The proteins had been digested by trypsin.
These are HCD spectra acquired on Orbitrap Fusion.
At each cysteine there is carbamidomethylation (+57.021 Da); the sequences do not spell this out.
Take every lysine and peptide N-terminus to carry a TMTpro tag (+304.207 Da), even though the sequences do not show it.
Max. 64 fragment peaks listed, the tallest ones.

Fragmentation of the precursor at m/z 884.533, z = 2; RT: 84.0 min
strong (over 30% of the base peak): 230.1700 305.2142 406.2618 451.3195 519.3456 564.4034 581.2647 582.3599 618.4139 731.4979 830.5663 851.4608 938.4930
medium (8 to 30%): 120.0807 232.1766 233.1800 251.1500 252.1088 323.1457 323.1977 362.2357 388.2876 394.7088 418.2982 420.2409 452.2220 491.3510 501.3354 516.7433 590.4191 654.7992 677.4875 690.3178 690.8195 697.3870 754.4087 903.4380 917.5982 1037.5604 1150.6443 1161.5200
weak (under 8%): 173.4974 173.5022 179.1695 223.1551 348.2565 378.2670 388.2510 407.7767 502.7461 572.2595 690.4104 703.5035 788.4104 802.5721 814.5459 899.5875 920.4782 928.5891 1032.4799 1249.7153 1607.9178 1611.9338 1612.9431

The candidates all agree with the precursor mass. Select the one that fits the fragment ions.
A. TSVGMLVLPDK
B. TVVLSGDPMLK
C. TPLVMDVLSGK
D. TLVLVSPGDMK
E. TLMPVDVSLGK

Candidate D: TLVLVSPGDMK. How many b and y ions does each candidate match? 2 for A, 3 for B, 2 for C, 15 for D and 4 for E.

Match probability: 99%
Ions assigned:
ion	m/z
tag ion	305.2142
a1	378.2670
b1	406.2618
y1	451.3195
a2	491.3510
b2-18	501.3354
b2	519.3456
y2	582.3599
a3	590.4191
b3	618.4139
y3	697.3870
a4	703.5035
b4	731.4979
y4	754.4087
a5	802.5721
b5	830.5663
y5	851.4608
b6-18	899.5875
b6	917.5982
y6-18	920.4782
y6	938.4930
y7	1037.5604
y8	1150.6443
y9	1249.7153